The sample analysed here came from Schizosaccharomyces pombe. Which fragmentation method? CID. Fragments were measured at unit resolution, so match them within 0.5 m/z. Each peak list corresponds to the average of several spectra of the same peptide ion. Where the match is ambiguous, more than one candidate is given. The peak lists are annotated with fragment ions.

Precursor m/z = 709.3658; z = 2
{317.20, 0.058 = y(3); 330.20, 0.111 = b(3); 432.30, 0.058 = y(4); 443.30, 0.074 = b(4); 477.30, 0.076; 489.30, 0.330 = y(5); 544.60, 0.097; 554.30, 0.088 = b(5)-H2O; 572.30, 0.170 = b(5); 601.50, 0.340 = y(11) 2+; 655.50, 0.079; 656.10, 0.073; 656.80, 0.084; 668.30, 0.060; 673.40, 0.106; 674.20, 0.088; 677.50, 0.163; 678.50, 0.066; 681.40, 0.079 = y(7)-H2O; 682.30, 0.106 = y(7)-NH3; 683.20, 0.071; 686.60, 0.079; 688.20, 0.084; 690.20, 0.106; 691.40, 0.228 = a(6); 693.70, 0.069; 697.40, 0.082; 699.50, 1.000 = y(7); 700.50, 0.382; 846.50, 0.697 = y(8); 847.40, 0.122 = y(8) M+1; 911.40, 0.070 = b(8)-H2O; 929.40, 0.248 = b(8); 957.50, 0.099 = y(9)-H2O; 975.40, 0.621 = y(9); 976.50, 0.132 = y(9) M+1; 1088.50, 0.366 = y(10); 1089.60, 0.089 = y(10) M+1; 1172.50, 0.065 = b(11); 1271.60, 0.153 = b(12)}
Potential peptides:
#1 TDILEM(+15.99)PIGDAVK [0.99]
Mods: oxidation on M6 | Molecular formula: C61H104N14O22S | Calculated monoisotopic mass: 1416.7170 Da | Matched intensity: 75% | Cleavages seen: 10 of 12 | From protein: Putative glycine--tRNA ligase (grs1, Q10179) | Position in protein: 308-320 | Order taken from the database: T1-D2, P7-I8